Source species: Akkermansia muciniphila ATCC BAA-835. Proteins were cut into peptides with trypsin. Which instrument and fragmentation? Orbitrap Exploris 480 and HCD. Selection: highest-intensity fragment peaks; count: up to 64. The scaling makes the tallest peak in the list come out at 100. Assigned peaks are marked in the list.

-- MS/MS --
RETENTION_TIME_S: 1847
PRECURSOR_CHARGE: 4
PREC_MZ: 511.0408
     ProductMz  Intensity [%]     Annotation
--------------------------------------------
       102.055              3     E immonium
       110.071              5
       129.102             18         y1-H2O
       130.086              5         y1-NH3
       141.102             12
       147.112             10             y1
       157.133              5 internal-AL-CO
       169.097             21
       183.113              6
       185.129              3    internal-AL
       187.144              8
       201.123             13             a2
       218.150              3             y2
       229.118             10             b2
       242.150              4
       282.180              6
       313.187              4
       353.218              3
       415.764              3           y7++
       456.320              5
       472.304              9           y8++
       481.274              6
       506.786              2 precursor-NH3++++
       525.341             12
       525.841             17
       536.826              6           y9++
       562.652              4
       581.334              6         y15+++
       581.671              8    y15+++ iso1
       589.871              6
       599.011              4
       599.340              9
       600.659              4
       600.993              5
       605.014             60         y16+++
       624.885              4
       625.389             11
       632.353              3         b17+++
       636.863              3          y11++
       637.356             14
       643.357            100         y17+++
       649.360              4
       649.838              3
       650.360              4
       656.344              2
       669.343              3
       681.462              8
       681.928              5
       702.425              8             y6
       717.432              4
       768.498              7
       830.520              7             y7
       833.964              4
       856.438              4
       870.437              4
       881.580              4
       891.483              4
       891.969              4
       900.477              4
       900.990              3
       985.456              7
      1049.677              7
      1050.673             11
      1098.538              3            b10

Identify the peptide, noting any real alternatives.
{"LDALRAEAEELKNRLTAK": "99%"}